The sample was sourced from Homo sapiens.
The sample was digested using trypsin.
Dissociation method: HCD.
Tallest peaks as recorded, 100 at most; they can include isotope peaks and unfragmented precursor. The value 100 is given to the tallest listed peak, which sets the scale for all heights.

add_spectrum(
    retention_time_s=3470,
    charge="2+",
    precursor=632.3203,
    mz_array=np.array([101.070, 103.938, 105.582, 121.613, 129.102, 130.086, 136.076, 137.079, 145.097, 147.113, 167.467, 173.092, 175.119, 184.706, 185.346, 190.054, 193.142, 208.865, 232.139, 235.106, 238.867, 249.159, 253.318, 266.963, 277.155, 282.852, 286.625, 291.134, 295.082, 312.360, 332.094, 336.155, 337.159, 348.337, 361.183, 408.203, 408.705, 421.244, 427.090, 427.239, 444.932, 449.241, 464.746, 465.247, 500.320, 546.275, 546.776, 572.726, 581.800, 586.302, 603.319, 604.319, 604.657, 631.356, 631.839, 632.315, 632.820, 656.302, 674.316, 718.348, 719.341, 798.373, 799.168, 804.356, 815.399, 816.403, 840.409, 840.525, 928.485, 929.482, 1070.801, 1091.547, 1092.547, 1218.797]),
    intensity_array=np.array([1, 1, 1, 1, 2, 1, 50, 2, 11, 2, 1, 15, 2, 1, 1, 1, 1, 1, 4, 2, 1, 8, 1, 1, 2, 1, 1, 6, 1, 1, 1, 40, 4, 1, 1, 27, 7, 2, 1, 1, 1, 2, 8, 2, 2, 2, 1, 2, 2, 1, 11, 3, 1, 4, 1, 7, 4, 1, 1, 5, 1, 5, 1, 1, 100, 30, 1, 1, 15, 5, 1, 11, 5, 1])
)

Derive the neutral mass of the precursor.
The m/z less the proton mass (1.00728), all multiplied by 2, is 1262.626 Da.

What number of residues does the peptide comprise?
11 residues.

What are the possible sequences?
TAYLPDNKEGR [almost certain]

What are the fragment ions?
Y immonium: 136.076
Y immonium isotope: 137.079
a2: 145.097
b2: 173.092
y1: 175.119
y2: 232.139
int. AY: 235.106
int. YL-CO: 249.159
int. YL: 277.155
b3: 336.155
b3 isotope: 337.159
y3: 361.183
y7 2+: 408.203
y7 2+ isotope: 408.705
a4: 421.244
b4: 449.241
y8 2+: 464.746
y8 2+ isotope: 465.247
y9 2+: 546.275
y9 2+ isotope: 546.776
y10 2+: 581.800
y5: 603.319
y5 isotope: 604.319
precursor 2+: 632.315
precursor 2+ isotope: 632.820
y6: 718.348
y7-NH3: 798.373
y7: 815.399
y7 isotope: 816.403
y8: 928.485
y8 isotope: 929.482
y9: 1091.547
y9 isotope: 1092.547

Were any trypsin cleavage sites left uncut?
After K8; 1 in total.

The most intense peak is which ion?
That's y7 at m/z 815.399, in other words the last 7 residues (PDNKEGR), charge 1+.

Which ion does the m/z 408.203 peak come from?
The peak at m/z 408.203 belongs to y7 2+, i.e. the last 7 residues (PDNKEGR), charge 2+.